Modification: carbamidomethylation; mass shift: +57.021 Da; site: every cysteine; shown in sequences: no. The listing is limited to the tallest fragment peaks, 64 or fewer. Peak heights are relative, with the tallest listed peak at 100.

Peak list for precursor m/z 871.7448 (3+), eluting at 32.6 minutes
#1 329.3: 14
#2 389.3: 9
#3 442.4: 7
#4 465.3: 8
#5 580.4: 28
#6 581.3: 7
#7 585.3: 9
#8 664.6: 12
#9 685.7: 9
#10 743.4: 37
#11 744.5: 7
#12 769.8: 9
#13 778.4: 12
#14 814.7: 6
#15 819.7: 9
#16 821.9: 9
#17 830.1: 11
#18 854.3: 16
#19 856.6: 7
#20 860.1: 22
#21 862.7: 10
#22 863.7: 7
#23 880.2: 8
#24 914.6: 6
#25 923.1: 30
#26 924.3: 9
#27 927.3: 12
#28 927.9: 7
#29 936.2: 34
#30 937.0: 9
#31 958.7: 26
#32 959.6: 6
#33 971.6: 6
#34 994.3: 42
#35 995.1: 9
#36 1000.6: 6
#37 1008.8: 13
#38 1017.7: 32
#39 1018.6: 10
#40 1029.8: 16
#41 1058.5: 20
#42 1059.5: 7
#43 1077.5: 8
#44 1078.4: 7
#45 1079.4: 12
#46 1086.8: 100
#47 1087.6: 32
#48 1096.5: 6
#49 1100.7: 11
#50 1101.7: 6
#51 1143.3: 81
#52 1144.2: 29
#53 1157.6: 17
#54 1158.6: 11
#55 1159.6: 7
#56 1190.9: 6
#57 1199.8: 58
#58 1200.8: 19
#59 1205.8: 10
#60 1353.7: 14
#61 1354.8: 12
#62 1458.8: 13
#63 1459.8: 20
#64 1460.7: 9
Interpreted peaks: 1086.8 -> y19^2 | 1143.3 -> y20^2 | 1199.8 -> y21^2 | 994.3 -> y17^2 | 743.4 -> y6 | 936.2 -> b17^2 | 1017.7 -> b18^2 | 923.1 -> y15^2 | 580.4 -> y5 | 958.7 -> y16^2 | 1058.5 -> y9 | 1029.8 -> y18^2 | 329.3 -> b3 | 1008.8 -> b18-18^2 | 778.4 -> b14^2 | 830.1 -> y13^2 | 1205.8 -> b21^2 | 685.7 -> b13^2 | 465.3 -> y4 | 744.5 -> y6+i | 856.6 -> y7 | 442.4 -> b4 | 581.3 -> y5+i | 1059.5 -> y9+i | 971.6 -> y8 | 1190.9 -> y21-18^2
Likeliest peptide: TNLINAAAGEREEWSDLYN[+0.9840]NFGK
Reliability: 0.80
Could also be: TNLINAAAGEREEWSDLYNN[+0.9840]FGK (confidence 0.15)
The site of the modification is ambiguous.
Source protein: Rubrerythrin family protein (B2M23_05680, A0AAC9QSX9) | Position in protein: 93-115 | Species: Eubacterium limosum

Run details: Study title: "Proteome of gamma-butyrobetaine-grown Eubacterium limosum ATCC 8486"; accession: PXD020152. The sample originates from Eubacterium limosum. Experimental condition: strain: ATCC 8486; genome: CP019962.1; material: cells; treatment: gamma-butyrobetaine as growth substrate; dose: 50 mM; medium: defined anaerobic low salt medium. enzyme=trypsin. Data were collected on Orbitrap Fusion. Fragment m/z values are accurate only to about 0.5.